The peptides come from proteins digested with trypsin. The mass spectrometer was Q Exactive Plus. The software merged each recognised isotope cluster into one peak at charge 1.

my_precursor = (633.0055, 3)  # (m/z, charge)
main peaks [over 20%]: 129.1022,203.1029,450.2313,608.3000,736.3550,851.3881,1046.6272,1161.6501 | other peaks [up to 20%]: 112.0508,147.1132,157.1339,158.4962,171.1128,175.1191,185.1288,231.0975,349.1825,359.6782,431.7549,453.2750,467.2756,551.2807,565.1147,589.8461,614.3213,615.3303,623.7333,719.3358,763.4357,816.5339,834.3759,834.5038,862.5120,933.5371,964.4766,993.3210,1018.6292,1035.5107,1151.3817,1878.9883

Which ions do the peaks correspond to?
int. AL-CO (157.13) | int. VA (171.11) | y(1) (175.12) | int. AL (185.13) | a(2) (203.10) | b(2) (231.10) | y(3) (349.18) | y(7)-H2O 2+ (359.68) | b(7) 2+ (431.75) | y(4) (450.23) | b(8) 2+ (467.28) | y(5) (551.28) | y(6) (608.30) | y(12)-H2O 2+ (615.33) | y(7)-NH3 (719.34) | y(7) (736.36) | b(6) (763.44) | a(7) (834.50) | y(8) (851.39) | b(7) (862.51) | b(8) (933.54) | y(9) (964.48) | a(9) (1018.63) | y(10) (1035.51) | b(9) (1046.63) | b(10) (1161.65)

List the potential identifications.
#1 TEKKYIVALDQGTTSSR | 0.99

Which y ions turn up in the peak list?
y1, y3, y4, y5, y6, y7, y8, y9 and y10.